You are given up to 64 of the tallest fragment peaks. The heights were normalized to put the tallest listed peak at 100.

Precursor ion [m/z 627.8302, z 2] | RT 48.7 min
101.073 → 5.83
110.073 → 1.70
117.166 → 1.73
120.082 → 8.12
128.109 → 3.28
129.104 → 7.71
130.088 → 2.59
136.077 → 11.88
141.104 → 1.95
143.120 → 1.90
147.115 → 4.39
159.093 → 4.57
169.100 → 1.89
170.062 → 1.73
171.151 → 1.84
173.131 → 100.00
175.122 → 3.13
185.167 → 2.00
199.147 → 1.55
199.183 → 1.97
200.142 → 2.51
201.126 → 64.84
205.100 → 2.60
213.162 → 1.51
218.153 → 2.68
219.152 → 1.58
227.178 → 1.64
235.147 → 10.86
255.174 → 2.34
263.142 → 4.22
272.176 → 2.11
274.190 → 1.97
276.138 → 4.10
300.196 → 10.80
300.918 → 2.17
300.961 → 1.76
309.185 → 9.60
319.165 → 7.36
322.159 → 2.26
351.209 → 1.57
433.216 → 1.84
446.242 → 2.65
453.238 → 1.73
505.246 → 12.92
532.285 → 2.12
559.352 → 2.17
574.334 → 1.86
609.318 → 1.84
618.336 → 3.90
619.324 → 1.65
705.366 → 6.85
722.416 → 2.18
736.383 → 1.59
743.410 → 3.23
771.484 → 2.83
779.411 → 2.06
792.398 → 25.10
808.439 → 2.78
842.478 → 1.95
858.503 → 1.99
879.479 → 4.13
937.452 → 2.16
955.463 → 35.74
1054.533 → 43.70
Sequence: TVVYSSLWGDK
Certainty: almost certain, 99%
Bonds covered: 8 of 10; Stretches of unproven order: T1-V2, G9-D10
Peaks accounted for:
m/z 147.12: y1 +K
m/z 319.17: y3 +GD
m/z 505.25: y4 +W
m/z 618.34: y5 +L
m/z 705.37: y6 +S
m/z 792.40: y7 +S
m/z 955.46: y8 +Y
m/z 1054.53: y9 +V
m/z 201.13: b2 +TV
m/z 300.20: b3 +V
m/z 129.10: y1-H2O
m/z 130.09: y1-NH3
m/z 937.45: y8-H2O
m/z 532.29: b5-H2O
m/z 173.13: a2
m/z 171.15: internal-VV-CO
m/z 199.15: internal-VV
m/z 235.15: internal-VY-CO
m/z 263.14: internal-VY
m/z 136.08: imm(Y)
m/z 159.09: imm(W)

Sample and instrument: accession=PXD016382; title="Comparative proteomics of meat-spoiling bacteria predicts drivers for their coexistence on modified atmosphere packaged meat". Recorded for this sample: material: bacterial cells; medium: meat simulation medium; time: exponential growth phase. The protein sample was treated with trypsin for digestion. The instrument was Q Exactive HF-X, and the fragmentation method was HCD.